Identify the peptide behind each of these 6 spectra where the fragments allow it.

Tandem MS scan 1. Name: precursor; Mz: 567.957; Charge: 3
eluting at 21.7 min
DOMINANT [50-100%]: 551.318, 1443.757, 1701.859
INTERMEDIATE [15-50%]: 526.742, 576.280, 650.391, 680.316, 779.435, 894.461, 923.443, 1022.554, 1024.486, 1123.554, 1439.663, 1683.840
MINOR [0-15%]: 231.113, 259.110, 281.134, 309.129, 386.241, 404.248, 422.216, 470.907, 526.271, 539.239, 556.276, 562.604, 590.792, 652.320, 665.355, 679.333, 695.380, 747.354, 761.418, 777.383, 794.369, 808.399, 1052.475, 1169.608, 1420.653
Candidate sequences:
* [-18.0106]-EFGGGHIKDEVFGTVK (0.70)
Fragment matches:
mz,ion
1701.859,precursor
1443.757,y14
551.318,y5
1022.554,y9
923.443,b9
526.742,b10 2+
650.391,y6
576.280,b11 2+
779.435,y7
680.316,b7
1439.663,b14-NH3
1024.486,a10
894.461,y8
665.355,y12 2+
231.113,a2
404.248,y4
652.320,a7
309.129,internal GGGH
259.110,b2
386.241,y4-H2O
761.418,y7-H2O
808.399,b8
1052.475,b10

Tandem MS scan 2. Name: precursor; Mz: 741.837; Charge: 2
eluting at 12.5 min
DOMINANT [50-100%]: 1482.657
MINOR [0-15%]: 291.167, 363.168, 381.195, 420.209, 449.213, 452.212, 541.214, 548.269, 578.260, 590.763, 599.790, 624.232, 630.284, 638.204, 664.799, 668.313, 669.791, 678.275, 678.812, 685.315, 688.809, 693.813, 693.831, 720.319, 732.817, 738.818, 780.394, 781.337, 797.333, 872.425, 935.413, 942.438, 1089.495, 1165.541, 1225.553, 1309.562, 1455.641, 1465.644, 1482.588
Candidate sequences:
* PGPEAC[+57.0215]SVHQEGSK (0.90)
Mods: carbamidomethylation on C6; Chemical formula: C60H95N19O23S; Share of listed intensity explained: 61%; Cleavages seen: 6 of 13; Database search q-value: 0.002
Fragment matches:
mz,ion
1482.657,precursor
685.315,y6
664.799,y12 2+
548.269,y5
452.212,b5
935.413,b9
291.167,y3
420.209,y4
363.168,b4-H2O

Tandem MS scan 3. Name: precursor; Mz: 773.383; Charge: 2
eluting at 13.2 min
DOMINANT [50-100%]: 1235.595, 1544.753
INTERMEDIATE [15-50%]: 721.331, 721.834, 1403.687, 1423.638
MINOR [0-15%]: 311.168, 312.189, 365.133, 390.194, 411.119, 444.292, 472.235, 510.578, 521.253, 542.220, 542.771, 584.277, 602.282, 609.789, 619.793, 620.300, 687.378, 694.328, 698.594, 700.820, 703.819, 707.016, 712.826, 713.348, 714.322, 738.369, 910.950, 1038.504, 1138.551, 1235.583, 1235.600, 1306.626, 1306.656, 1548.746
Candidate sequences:
* AAPAPPGC[+57.0215]HQN[+0.9840]GVIR (0.98)
Mods: carbamidomethylation on C8 and deamidation on N11; Chemical formula: C65H104N22O20S; Share of listed intensity explained: 40%; Cleavages seen: 7 of 14; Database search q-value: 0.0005
Fragment matches:
mz,ion
1235.595,y11
1403.687,y13
444.292,y4
1138.551,y10
311.168,b4
1306.626,y12
521.253,y9 2+
609.789,y11-NH3 2+
687.378,y6

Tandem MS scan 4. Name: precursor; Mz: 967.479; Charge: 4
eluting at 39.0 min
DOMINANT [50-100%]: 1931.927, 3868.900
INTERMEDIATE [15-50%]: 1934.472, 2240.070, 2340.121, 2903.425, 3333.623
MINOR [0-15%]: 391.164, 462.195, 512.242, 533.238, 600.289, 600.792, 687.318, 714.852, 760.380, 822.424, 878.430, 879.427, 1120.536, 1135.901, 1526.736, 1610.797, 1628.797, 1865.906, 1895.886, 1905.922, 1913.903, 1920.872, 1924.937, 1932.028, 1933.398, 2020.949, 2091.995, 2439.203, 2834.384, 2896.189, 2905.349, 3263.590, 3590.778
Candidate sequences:
* FENAAAGNKPEAVEVTFADFDGVLYHISNPN[+0.9840]GDKTK (0.75)
Fragment matches:
mz,ion
2340.121,y21
2091.995,y19
1628.797,b16
462.195,b4
3263.590,y30
600.792,b12 2+
1135.901,y32 3+
2020.949,y18
1905.922,y17
3590.778,y34
714.852,b14 2+
760.380,y7
2439.203,y22
533.238,b5
822.424,y15 2+
1610.797,b16-H2O
391.164,b3
879.427,b17-H2O 2+

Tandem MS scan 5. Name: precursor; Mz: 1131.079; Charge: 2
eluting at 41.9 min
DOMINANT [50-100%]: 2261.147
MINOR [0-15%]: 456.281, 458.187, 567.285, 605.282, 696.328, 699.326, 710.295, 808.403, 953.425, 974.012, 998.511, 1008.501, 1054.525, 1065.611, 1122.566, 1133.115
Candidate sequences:
* EAAE[-18.0106]AIEAEGATAPLTELLHSR (0.10)
* E[-18.0106]AAEAIEAEGATAPLTELLHSR (0.10)
* EAAEAIEAEGAT[-18.0106]APLTELLHSR (0.05)
* EAAEAIE[-18.0106]AEGATAPLTELLHSR (0.05)
The doubt is over which residue is modified.
Fragment matches (first sequence):
mz,ion
2261.147,precursor
1065.611,y9
1122.566,precursor-NH3 2+
696.328,b7
953.425,b10
567.285,b6

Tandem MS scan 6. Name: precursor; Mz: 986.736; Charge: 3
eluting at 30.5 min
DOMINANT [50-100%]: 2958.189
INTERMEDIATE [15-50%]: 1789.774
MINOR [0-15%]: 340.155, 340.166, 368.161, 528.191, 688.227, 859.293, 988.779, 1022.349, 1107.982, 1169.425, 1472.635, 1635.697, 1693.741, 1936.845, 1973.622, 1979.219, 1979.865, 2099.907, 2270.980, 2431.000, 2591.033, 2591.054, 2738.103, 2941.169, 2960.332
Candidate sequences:
* [+57.0215]-YFC[+57.0215]C[+57.0215]GNYFPGYPC[+57.0215]YGTNFHGTYR (0.35)
Fragment matches:
mz,ion
2958.189,precursor
1789.774,y15
1472.635,y12
2591.033,y21
1936.845,y16
1022.349,b7
2270.980,y19
340.166,a2
2431.000,y20
2738.103,y22
528.191,b3
1169.425,b8
2099.907,y17
859.293,b6
368.161,b2
1635.697,y13
688.227,b4

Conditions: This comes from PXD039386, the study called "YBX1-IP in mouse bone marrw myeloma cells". The sample is from Mus musculus. Experimental condition: material: bone marrow myeloma cells; treatment: immunoprecipitation with anti-YBX1 antibody; extract: YBX1 immunoprecipitate, in-gel trypsin digest. Enzymatic digestion was performed using trypsin. Instrument: Q Exactive HF; fragmentation: CID.